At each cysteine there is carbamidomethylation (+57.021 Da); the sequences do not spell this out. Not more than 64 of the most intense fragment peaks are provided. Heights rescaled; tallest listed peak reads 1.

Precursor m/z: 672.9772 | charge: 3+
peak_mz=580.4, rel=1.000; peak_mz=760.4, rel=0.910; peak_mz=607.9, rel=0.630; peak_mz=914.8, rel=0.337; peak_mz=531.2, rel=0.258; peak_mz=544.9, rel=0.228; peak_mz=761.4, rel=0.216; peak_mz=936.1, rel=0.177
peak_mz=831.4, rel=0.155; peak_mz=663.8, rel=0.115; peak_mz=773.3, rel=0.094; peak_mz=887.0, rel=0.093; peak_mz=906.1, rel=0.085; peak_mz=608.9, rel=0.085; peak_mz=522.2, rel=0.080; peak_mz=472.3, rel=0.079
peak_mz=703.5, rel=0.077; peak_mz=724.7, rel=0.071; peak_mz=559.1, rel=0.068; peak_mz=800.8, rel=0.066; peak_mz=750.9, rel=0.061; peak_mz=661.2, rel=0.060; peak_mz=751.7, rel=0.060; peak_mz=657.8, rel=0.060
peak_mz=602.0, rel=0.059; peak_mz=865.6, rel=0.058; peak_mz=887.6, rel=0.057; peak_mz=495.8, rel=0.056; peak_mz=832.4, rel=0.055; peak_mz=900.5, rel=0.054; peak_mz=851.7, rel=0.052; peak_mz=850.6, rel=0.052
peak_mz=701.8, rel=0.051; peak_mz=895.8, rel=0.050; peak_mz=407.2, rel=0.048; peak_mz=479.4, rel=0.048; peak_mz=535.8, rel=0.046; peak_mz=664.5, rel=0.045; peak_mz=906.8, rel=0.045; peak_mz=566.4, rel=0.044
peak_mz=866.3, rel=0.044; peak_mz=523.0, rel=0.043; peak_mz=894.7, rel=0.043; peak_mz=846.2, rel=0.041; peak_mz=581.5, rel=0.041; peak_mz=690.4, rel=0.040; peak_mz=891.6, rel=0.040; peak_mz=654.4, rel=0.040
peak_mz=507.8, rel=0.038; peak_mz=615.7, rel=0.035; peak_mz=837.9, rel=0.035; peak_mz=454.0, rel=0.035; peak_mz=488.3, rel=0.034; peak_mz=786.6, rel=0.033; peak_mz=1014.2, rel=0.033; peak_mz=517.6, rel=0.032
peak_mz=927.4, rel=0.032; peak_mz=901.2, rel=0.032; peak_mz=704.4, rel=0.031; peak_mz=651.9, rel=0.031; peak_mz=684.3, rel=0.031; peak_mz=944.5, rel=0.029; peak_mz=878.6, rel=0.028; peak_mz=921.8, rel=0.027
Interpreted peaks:
760.4  y7
831.4  y8
944.5  y9
773.3  y14 2+
472.3  b4
936.1  b17 2+
488.3  b9-H3PO4 2+
544.9  b10-H3PO4 2+
580.4  b11-H3PO4 2+
701.8  b14-H3PO4 2+
887.0  b17-H3PO4 2+
761.4  y7 iso1
832.4  y8 iso1
Putative IDs:
#1 LDSRPS[Phospho]GLS[Phospho]LAGADWIAK: favoured
#2 LDS[Phospho]RPSGLS[Phospho]LAGADWIAK: outside chance
#3 LDS[Phospho]RPS[Phospho]GLSLAGADWIAK: outside chance
Same sequence; the site is what is uncertain.
Measured neutral mass: 2015.910 Da

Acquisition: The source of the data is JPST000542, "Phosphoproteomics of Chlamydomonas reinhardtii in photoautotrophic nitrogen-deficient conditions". The study asks which phosphorylation events depend on the kinase TAR1 in Chlamydomonas reinhardtii under photoautotrophic nitrogen-deficient conditions with air containing 5% CO2. Wild type, the tar1-1 mutant and a third line (C1, probably a complemented line) were sampled at 0, 0.5 and 6 h, with four replicates each, for phosphoproteomics. Cleavage enzyme: trypsin. Note that the instrument was LTQ Orbitrap. Fragment masses are of low resolution, good to about 0.5 m/z.